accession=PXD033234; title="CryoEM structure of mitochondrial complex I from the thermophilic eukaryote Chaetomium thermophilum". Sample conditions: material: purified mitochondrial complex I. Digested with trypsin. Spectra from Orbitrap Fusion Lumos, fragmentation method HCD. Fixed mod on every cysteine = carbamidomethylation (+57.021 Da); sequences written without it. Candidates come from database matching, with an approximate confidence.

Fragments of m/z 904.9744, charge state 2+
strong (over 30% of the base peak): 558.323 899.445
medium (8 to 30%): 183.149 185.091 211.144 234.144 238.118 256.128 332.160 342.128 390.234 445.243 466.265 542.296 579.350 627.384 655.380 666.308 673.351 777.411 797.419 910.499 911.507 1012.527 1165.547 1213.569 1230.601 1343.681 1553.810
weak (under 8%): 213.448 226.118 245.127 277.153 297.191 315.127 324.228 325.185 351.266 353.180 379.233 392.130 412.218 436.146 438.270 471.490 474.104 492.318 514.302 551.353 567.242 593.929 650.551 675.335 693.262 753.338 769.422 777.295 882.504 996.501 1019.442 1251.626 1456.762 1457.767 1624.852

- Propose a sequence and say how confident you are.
  SPAPLLW[Dioxidation]IPEDPAGVSK [highly likely]

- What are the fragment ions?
  y2 234.14; y4 390.23; y6 558.32; y7 673.35; y9 899.45; y10 1012.53; y11 1230.60; y12 1343.68; y13 1456.76; y14 1553.81; y14 2+ 777.41; y15 1624.85; b2 185.09; b3 256.13; b4 353.18; b5 466.27; b6 579.35; b7 797.42; b8 910.50; b11 1251.63; y11-NH3 1213.57; b3-H2O 238.12; a4 325.19; a5 438.27; a6 551.35; a7 769.42; a8 882.50; internal-PL-CO 183.15; internal-PL 211.14; internal-PAG 226.12; internal-PLL 324.23; internal-LW[Dioxidation] 332.16; internal-PED 342.13; internal-PAPL 379.23; internal-PAGVS 412.22; internal-LLW[Dioxidation] 445.24; internal-PAPLL 492.32; internal-PLLW[Dioxidation] 542.30; internal-PEDPAG 567.24; internal-PLLW[Dioxidation]I 655.38; y13 13C 1457.77

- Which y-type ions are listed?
  y2, y4, y6, y7, y9, y10, y11, y12, y13, y14 and y15.

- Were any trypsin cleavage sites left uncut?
  None.

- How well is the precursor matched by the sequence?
  The calculated m/z is 904.9751, so the error is -0.8 ppm.

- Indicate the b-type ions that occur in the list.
  b2, b3, b4, b5, b6, b7, b8 and b11.